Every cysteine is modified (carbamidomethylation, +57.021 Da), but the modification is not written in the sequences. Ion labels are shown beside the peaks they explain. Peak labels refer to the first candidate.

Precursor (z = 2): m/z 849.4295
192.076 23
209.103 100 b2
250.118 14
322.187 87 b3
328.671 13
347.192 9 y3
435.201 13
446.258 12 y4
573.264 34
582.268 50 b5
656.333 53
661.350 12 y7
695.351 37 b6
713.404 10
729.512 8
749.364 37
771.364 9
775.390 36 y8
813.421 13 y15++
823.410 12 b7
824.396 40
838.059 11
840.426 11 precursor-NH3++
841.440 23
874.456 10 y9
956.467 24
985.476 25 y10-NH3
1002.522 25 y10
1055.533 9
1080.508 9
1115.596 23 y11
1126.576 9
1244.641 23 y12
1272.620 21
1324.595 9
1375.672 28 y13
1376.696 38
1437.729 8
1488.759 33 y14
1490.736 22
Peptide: AHLMEIQVNGGTVAEK isolated at M+1
Posterior probability: 90%
Modifications: none
Share of listed intensity explained: 56%
Source protein: Large ribosomal subunit protein uL3 (RPL3, P39023)
Protein positions: 178-193
Protein's organism: Homo sapiens
Precursor neutral mass: 1696.844 Da (M+1 peak)

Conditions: The sample originates from Homo sapiens. The sample: material: cell lysate tryptic digest; method: 1D RP UHPLC-MS/MS, 600 min gradient. The proteins underwent trypsin digestion. MS/MS fragmentation: HCD.